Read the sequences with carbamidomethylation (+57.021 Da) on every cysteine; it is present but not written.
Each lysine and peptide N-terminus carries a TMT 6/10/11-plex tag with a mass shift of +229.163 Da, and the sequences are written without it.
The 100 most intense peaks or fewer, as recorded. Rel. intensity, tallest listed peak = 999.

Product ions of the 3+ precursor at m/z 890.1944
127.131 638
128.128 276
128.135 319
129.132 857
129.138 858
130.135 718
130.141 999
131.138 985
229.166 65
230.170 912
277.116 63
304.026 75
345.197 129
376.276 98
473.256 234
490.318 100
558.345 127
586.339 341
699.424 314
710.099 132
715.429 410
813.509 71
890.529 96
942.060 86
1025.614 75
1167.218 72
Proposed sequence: DQLIVNLLKEEQAPQNK at M+1
Assignment confidence: 0.85
Competing matches: anything else [0.15]
Formula: C110[13C]12H206N27[15N]3O35 | Share of listed intensity explained: 93% | Neutral mass: 2667.561 Da (M+1 peak) | Residues whose order the peaks leave open: V5-L7, L8-A13, P14-Q15
Peaks accounted for:
m/z 376.276: y1 +K
m/z 490.318: y2 +N
m/z 715.429: y4 +PQ
m/z 345.197: b1 +D
m/z 473.256: b2 +Q
m/z 586.339: b3 +L
m/z 699.424: b4 +I
m/z 1025.614: b7 +VNL
m/z 558.345: a3
m/z 230.170: cleaved tag
m/z 127.131: tag reporter
m/z 128.128: tag reporter
m/z 128.135: tag reporter
m/z 129.132: tag reporter
m/z 129.138: tag reporter
m/z 130.135: tag reporter
m/z 130.141: tag reporter
m/z 131.138: tag reporter

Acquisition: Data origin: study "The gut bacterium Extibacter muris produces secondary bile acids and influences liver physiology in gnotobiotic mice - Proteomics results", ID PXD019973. The biological source of the sample is Mus musculus. The sample: material: liver. Digestion was done with trypsin. For these measurements the instrument was Q Exactive HF.